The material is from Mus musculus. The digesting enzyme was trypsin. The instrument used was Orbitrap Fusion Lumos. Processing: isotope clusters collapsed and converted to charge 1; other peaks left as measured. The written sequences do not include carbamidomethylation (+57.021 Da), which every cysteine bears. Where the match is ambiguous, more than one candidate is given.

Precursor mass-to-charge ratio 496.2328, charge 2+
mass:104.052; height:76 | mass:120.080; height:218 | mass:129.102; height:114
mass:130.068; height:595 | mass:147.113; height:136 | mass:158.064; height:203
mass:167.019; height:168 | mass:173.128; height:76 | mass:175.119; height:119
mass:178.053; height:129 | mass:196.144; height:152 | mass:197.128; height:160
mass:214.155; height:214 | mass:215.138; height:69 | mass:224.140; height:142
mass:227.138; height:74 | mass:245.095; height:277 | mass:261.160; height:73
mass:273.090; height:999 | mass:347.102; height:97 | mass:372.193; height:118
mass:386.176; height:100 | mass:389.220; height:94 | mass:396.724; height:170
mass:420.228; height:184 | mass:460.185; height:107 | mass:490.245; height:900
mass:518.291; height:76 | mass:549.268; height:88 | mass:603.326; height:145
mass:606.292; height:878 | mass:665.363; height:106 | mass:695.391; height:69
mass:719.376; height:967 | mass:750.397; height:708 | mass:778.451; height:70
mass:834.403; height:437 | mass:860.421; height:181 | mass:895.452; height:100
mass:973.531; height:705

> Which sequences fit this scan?
(+26)-MDLGECLK
Certainty: 0.90

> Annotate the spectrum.
104.05: imm. M
129.10: y1-18
130.07: a1
147.11: y1
158.06: b1
245.10: a2
273.09: b2
347.10: GEC internal
386.18: b3
420.23: y3
460.19: LGEC internal
549.27: y4
606.29: y5
719.38: y6
834.40: y7

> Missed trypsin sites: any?
Missed sites: 0.

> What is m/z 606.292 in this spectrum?
At m/z 606.292: y5, corresponding to the last 5 residues (GECLK), charge 1+.

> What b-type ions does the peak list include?
b1, b2 and b3.

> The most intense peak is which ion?
Peak at m/z 273.090, assigned b2: the first 2 residues (MD), charge 1+.